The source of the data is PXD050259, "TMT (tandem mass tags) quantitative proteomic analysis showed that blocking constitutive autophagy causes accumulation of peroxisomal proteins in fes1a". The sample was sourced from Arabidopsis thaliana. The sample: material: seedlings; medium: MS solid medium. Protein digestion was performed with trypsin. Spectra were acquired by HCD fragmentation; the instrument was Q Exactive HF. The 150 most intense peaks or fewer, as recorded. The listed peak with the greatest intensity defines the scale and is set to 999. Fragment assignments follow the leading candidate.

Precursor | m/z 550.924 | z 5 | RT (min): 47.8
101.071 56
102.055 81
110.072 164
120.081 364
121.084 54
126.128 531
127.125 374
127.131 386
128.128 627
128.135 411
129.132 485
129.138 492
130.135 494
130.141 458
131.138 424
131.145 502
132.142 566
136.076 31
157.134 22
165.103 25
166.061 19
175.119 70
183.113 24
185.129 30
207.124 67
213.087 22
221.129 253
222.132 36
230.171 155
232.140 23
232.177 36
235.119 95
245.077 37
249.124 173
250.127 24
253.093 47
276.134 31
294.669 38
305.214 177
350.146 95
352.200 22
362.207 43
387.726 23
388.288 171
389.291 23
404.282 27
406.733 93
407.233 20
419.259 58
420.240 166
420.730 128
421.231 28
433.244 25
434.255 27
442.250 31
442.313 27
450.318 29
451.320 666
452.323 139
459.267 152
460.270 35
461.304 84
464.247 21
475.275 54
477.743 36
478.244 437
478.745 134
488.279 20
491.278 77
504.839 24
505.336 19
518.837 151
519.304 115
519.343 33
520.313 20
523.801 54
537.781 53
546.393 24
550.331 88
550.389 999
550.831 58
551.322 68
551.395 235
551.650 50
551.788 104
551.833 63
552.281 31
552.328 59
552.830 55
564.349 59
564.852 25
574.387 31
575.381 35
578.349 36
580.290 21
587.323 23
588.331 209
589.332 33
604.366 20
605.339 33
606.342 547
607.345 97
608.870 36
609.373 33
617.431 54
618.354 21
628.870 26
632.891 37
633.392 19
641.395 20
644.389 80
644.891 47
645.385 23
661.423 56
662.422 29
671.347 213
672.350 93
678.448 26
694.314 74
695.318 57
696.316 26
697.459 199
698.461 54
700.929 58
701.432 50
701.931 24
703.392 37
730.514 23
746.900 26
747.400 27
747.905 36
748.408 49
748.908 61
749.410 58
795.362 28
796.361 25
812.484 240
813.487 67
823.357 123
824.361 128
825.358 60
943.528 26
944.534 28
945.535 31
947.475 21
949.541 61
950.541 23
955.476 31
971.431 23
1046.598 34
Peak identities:
y1: 451.320
y2^2+: 442.313
y4^2+: 564.349
y5^2+: 628.870
b1: 434.255
b2: 491.278
b3: 604.366
b4^2+: 518.837
b5^2+: 575.381
b6^2+: 632.891
Imm-E: 102.055
tag ion: 305.214
tag reporter: 126.128
tag reporter: 127.125
tag reporter: 127.131
tag reporter: 128.128
tag reporter: 128.135
tag reporter: 129.132
tag reporter: 129.138
tag reporter: 130.135
tag reporter: 130.141
tag reporter: 131.138
tag reporter: 131.145
tag reporter: 132.142
y1 M+1: 452.323
b4^2+ M+1: 519.343
y4^2+ M+1: 564.852
b6^2+ M+1: 633.392
Match: [TMTpro]-EGLK[TMTpro]LDETEDEK[TMTpro]K[TMTpro]
ID confidence: good
Elemental formula: C96[13C]28H208N20[15N]8O39
Calculated monoisotopic mass: 2749.5856 Da
Matched intensity: 44%
Precursor neutral mass: 2749.584 Da
Residues whose order the peaks leave open: E7-T8, D10-E11
Further peaks fit a co-eluting peptide: [TMTpro]-DVSPHDFVK[TMTpro] [z=3] - y2 550.389, b3 606.342, y3 697.459, b4 703.392, y4 812.484, y5 949.541, b6 955.476, y6 1046.598